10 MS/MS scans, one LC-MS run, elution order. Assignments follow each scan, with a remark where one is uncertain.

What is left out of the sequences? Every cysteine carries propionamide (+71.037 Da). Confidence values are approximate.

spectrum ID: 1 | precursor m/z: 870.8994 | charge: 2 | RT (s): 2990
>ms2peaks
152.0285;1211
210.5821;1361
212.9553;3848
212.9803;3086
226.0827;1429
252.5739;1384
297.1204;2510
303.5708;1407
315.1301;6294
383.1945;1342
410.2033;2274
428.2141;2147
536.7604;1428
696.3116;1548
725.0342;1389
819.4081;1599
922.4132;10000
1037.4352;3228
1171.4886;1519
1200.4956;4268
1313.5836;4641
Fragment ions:
ion	m/z
y7	696.3116
y9	922.4132
y10	1037.4352
y11	1200.4956
y12	1313.5836
b3	315.1301
b4	428.2141
b2-H2O	226.0827
b3-H2O	297.1204
b4-H2O	410.2033
Candidates, best first: {"ENALLYDPQ[+0.9840]SSSSSNK": "75%", "ENALLYDPQSSSSSN[+0.9840]K": "15%"}
Source protein: Aminopeptidase N (ANPEP, P79098)

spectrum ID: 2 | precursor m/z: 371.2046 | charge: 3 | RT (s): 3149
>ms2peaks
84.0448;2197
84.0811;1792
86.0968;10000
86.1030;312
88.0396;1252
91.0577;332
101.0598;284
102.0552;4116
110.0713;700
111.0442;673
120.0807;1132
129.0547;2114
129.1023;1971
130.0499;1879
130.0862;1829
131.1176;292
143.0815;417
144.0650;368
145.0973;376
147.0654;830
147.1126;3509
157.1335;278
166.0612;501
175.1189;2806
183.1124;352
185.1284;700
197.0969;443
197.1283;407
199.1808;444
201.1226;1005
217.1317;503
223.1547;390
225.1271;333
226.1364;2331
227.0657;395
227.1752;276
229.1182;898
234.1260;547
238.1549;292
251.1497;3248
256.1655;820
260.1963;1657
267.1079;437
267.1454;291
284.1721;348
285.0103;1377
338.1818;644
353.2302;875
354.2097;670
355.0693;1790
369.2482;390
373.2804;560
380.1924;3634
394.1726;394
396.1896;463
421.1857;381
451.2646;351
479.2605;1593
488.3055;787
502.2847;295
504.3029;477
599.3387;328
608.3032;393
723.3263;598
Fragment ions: -
Candidates, best first: no reliable match

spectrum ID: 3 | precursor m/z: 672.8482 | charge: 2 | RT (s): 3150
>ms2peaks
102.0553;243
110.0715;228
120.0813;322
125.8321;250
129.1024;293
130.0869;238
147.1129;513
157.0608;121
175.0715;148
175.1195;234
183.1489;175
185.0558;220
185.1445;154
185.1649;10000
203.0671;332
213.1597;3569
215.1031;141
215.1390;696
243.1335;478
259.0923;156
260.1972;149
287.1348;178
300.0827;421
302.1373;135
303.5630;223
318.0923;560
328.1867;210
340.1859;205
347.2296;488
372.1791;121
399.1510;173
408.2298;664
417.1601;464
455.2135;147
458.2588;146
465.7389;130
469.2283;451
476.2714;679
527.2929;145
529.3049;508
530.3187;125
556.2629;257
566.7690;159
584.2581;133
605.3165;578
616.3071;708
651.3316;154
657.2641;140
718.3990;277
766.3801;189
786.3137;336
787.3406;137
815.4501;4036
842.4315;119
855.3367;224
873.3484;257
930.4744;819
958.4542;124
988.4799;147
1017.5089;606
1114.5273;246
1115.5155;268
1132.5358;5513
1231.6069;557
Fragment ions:
ion	m/z
y1	147.1129
y2	260.1972
y3	347.2296
y4	476.2714
y5	605.3165
y6	718.3990
y7	815.4501
y7(2+)	408.2298
y8	930.4744
y8(2+)	465.7389
y9	1017.5089
y10	1132.5358
y10(2+)	566.7690
y11	1231.6069
y11(2+)	616.3071
b2	213.1597
b3	328.1867
y1-H2O	129.1024
y1-NH3	130.0869
y4-H2O	458.2588
y10-H2O	1114.5273
y10-NH3	1115.5155
a2	185.1649
internal N[+0.9840]S-CO	175.0715
internal N[+0.9840]S-H2O	185.0558
internal N[+0.9840]S	203.0671
internal VN[+0.9840]	215.1031
internal IE-CO	215.1390
internal IE	243.1335
internal EE	259.0923
internal N[+0.9840]SD-H2O	300.0827
internal VN[+0.9840]S	302.1373
internal N[+0.9840]SD	318.0923
internal PIE	340.1859
internal IEE	372.1791
internal VN[+0.9840]SD	417.1601
internal DPIE	455.2135
internal PIEE	469.2283
internal PIEES	556.2629
Imm-E	102.0553
Candidates, best first: {"IVN[+0.9840]SDPIEESIK": "99%"}
Precursor mass error: -0.1 ppm
Bonds covered: 11 of 11
Source protein: Peroxisomal bifunctional enzyme (EHHADH, A0AAA9SND8)

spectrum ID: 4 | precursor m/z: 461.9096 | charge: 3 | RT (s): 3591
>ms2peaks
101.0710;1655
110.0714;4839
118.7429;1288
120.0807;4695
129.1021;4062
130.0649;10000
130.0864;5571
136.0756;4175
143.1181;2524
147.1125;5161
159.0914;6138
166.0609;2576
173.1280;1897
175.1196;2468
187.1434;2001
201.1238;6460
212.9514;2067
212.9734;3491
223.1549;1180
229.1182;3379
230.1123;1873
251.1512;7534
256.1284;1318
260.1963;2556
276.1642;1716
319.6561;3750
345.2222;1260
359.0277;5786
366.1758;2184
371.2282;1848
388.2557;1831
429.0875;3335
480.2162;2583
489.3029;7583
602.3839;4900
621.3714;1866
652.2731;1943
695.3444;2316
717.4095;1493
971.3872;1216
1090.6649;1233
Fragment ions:
ion	m/z
y1	147.1125
y2	260.1963
y3	388.2557
y4	489.3029
y5	602.3839
y6	717.4095
b2	251.1512
b3	366.1758
b4	480.2162
y1-H2O	129.1021
y1-NH3	130.0864
y3-NH3	371.2282
a2	223.1549
internal DL-CO	201.1238
internal DL	229.1182
internal TQ	230.1123
Imm-Q	101.0710
Imm-H	110.0714
Imm-W	159.0914
Candidates, best first: {"IHDNWDLTQLK selected as M+1": "99%"}
Bonds covered: 9 of 10
Source protein: Paraoxonase (PON3, Q1JQD3)

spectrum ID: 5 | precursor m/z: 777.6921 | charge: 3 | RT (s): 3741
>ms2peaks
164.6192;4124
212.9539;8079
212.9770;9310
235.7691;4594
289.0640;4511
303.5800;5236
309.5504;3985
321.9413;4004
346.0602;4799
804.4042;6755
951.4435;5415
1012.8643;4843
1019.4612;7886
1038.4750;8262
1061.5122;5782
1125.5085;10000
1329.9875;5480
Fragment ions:
ion	m/z
y7	804.4042
y8	951.4435
y9	1038.4750
y10	1125.5085
y10-CH4SO	1061.5122
Candidates, best first: {"QDKAEAFASAWSSM[+15.9949]GQETIEK selected as M+1": "90%"}
Bonds covered: 4 of 20
Source protein: COMM domain containing 10 (COMMD10, A4FUB5)

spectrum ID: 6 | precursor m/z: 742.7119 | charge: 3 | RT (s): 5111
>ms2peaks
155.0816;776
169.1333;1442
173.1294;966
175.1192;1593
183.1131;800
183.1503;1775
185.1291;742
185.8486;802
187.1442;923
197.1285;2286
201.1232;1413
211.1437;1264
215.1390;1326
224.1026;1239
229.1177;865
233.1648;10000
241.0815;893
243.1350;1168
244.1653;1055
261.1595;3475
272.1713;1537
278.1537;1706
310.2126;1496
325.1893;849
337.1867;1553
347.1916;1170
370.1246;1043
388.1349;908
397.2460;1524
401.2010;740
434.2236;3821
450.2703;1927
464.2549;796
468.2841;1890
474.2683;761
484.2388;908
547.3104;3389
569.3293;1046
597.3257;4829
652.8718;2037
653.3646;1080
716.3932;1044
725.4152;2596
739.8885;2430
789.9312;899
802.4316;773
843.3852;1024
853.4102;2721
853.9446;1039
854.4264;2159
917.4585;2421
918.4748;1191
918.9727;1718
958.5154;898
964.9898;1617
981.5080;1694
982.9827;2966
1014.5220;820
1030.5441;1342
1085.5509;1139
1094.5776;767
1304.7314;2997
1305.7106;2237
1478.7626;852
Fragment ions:
ion	m/z
y2	278.1537
y4	464.2549
y7	853.4102
y8	981.5080
y9	1094.5776
y11	1304.7314
y11(2+)	652.8718
y12	1478.7626
y12(2+)	739.8885
y14(2+)	853.9446
y15(2+)	918.4748
y16(2+)	982.9827
b2	261.1595
y17-H2O(2+)	1030.5441
a2	233.1648
internal EEE-H2O	370.1246
internal EEE	388.1349
y15(2+)+i	918.9727
Candidates, best first: {"FLEEEVCPLLKPYESVMK selected as M+1": "99%"}
Bonds covered: 10 of 17
Source protein: Adenylosuccinate lyase (ADSL, A3KN12)

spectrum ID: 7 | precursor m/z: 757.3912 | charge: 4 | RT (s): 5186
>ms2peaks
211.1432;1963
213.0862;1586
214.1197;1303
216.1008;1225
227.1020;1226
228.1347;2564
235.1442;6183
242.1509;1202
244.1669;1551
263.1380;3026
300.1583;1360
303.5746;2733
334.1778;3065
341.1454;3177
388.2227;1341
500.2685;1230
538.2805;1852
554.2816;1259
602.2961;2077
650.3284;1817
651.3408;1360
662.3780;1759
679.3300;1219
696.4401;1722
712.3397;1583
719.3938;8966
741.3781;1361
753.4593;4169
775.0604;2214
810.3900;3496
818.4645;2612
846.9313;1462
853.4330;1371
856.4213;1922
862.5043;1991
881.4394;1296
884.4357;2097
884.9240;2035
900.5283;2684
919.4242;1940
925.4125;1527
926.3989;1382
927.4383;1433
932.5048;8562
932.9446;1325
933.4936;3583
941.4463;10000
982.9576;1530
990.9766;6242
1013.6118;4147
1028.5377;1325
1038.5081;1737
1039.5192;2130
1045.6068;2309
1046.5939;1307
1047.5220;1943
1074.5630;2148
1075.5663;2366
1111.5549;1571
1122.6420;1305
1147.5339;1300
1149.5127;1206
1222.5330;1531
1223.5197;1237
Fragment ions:
ion	m/z
y6	662.3780
y7	719.3938
y8	818.4645
y9	932.5048
y10	1045.6068
b2	263.1380
b3	334.1778
b17(2+)	884.4357
b18(2+)	941.4463
b19(2+)	990.9766
b20(2+)	1047.5220
b10-NH3	1039.5192
b18-NH3(2+)	932.9446
b20-H2O(2+)	1038.5081
a2	235.1442
internal VN	214.1197
internal NL	228.1347
Candidates, best first: {"YVAVNLATSHPHYDAAGNVLNVGTSIVDK selected as M+1": "90%"}
Bonds covered: 9 of 28

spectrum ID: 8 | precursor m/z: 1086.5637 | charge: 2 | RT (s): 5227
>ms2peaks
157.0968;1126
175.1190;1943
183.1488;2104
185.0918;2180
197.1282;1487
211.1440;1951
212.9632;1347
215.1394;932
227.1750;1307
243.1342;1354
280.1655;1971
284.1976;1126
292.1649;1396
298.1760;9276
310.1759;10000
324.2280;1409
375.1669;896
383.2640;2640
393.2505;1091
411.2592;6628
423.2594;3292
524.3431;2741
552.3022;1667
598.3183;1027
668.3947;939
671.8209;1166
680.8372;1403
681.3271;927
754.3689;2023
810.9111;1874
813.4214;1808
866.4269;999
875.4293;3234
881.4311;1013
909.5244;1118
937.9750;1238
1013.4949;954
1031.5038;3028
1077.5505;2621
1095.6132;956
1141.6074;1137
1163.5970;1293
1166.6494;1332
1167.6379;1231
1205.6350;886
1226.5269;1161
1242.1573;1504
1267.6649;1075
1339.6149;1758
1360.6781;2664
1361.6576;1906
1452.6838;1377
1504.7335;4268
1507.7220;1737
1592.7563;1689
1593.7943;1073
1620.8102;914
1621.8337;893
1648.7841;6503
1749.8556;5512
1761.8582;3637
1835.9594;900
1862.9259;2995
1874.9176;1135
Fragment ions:
ion	m/z
y2	310.1759
y3	423.2594
y4	552.3022
y9	1141.6074
y12	1504.7335
y14	1648.7841
y15	1761.8582
y15(2+)	881.4311
y16	1874.9176
y16(2+)	937.9750
b2	185.0918
b3	298.1760
b4	411.2592
b5	524.3431
b7	668.3947
b10	1031.5038
b13	1360.6781
b14	1507.7220
b15	1620.8102
b16	1749.8556
b17	1862.9259
y2-H2O	292.1649
b3-H2O	280.1655
b4-H2O	393.2505
b10-H2O	1013.4949
a2	157.0968
a4	383.2640
p-H2O(2+)	1077.5505
internal PI-CO	183.1488
internal PI	211.1440
internal LE-CO	215.1394
internal II	227.1750
internal LE	243.1342
internal ILG	284.1976
internal PII	324.2280
Candidates, best first: {"SPIILGSPEDVTEFLEIYK with a sodium ion in place of a proton (+21.982 Da) (unlocalised)": "90%"}

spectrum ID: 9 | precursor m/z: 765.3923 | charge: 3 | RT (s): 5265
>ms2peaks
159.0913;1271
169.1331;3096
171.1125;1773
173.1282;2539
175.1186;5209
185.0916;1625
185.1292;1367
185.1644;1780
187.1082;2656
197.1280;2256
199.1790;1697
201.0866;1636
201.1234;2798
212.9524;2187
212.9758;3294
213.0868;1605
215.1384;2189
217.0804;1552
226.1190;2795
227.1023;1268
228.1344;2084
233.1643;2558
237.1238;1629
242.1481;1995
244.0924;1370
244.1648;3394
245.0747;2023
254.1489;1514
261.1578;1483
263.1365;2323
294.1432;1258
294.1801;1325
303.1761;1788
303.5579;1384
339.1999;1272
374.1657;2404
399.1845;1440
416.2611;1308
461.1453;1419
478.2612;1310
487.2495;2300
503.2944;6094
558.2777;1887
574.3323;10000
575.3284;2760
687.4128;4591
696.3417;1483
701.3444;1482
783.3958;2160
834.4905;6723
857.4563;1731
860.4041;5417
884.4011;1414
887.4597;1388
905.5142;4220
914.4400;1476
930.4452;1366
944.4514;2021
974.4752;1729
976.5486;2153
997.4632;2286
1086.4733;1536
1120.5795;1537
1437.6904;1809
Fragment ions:
ion	m/z
y1	175.1186
y2	303.1761
y3	416.2611
y4	503.2944
y5	574.3323
y6	687.4128
y7	834.4905
y8	905.5142
y9	976.5486
b4	374.1657
b5	487.2495
b6	558.2777
b9	857.4563
Candidates, best first: {"SSAQIASLVSEDEAAFLASLQR selected as M+1": "99%"}
Bonds covered: 13 of 21
Source protein: Alanine--tRNA ligase (AARS2, A0AAA9SW81)

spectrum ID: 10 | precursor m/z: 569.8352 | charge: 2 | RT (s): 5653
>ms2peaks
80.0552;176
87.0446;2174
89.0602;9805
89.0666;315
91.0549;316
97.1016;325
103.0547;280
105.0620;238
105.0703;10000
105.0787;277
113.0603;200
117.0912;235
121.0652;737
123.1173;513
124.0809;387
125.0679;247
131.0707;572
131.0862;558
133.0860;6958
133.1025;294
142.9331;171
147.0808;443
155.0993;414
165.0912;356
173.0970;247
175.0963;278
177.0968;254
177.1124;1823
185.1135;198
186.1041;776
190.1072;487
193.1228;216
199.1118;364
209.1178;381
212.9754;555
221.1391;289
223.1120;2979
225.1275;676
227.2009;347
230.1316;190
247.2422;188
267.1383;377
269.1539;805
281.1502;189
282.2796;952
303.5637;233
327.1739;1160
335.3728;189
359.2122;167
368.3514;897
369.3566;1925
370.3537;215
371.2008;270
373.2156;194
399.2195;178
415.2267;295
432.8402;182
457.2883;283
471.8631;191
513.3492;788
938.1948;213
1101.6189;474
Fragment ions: -
Candidates, best first: no peptide assigned

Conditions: Material from Bos taurus was analysed. Conditions of this sample: strain: German Holstein; material: kidney cortex and medulla; medium: total mixed ration, 15% crude protein. Cleavage enzyme: trypsin. Data acquired on Q Exactive HF.